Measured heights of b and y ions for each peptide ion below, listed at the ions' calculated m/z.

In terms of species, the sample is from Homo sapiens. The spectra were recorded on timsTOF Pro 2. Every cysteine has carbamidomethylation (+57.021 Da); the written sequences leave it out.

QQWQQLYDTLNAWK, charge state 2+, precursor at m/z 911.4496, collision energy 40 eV
257.124;58% b2
333.192;45% y2
404.229;54% y3
443.204;71% b3
518.272;62% y4
571.262;35% b4
631.356;16% y5
699.321;23% b5
732.404;53% y6
812.405;22% b6
847.431;72% y7
975.468;7% b7
1010.494;100% y8
1090.495;8% b8
1123.578;43% y9
1191.543;12% b9
1251.637;22% y10
1304.627;13% b10
1379.695;15% y11
1418.670;5% b11
1489.707;9% b12
1565.775;22% y12

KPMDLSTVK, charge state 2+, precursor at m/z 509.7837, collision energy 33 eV
246.181;85% y2
434.261;33% y4
547.345;45% y5
585.307;17% b5
662.372;63% y6
672.339;100% b6
773.386;53% b7
793.412;17% y7
872.455;74% b8
890.465;58% y8

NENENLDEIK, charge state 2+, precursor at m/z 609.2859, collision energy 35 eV
358.136;73% b3
504.266;100% y4
617.350;72% y5
714.305;54% b6
731.393;49% y6
860.436;63% y7
974.479;48% y8
1071.459;23% b9
1103.521;44% y9

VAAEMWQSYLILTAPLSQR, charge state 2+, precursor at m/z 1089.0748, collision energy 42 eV
242.150;70% b3
502.233;35% b5
600.346;100% y5
671.383;79% y6
688.312;33% b6
772.431;56% y7
816.371;10% b7
885.515;19% y8
903.403;11% b8
998.599;58% y9
1066.466;8% b9
1111.683;21% y10
1179.550;54% b10
1292.634;49% b11
1361.779;36% y12
1405.718;9% b12
1489.837;42% y13

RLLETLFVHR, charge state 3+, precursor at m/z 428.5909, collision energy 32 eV
270.192;100% b2
312.178;44% y2
383.277;38% b3
411.246;73% y3
512.319;42% b4
558.315;44% y4
613.367;35% b5
671.399;10% y5
726.451;30% b6
772.446;14% y6

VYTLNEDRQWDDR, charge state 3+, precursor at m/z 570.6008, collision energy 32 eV
263.139;23% b2
290.146;23% y2
364.187;34% b3
405.173;33% y3
438.210;33% y6^2
495.723;46% y7^2
496.246;33% b8^2
591.252;16% y4
617.266;29% y9^2
673.808;25% y10^2
719.311;18% y5
724.332;100% y11^2
805.863;65% y12^2
991.484;25% b8

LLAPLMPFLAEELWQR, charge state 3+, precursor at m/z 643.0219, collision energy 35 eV
245.132;60% y3^2
298.213;51% b3
303.178;31% y2
489.257;43% y3
508.349;44% b5
602.341;39% y4
639.390;33% b6
644.838;63% y10^2
731.383;34% y5
860.426;59% y6
883.511;44% b8
931.463;100% y7
1044.547;8% y8
1191.616;35% y9
1288.668;35% y10

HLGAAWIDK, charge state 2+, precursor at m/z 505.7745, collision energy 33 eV
251.150;28% b2
262.140;52% y2
308.172;30% b3
375.224;60% y3
379.209;54% b4
450.246;91% b5
561.303;8% y4
632.340;29% y5
636.325;100% b6
749.409;49% b7
760.399;32% y7
864.436;33% b8
873.483;36% y8

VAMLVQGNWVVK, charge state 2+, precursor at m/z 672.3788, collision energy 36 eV
302.153;65% b3
345.250;73% y3
415.237;68% b4
514.306;35% b5
642.364;47% b6
645.372;38% y5
699.386;35% b7
702.393;51% y6
813.429;65% b8
830.452;71% y7
929.520;100% y8
1042.604;27% y9
1173.645;29% y10
1244.682;35% y11

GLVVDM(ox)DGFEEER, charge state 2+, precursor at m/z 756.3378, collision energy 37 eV
304.162;74% y2
484.277;80% b5
562.247;100% y4
766.337;10% y6
881.364;61% y7
1028.399;47% y8
1143.426;41% y9
1242.494;38% y10

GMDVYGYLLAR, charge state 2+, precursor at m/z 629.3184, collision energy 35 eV
304.096;25% b3
359.240;18% y3
403.165;99% b4
472.324;51% y4
623.249;8% b6
635.388;100% y5
692.409;96% y6
855.472;91% y7
954.541;32% y8
1069.568;39% y9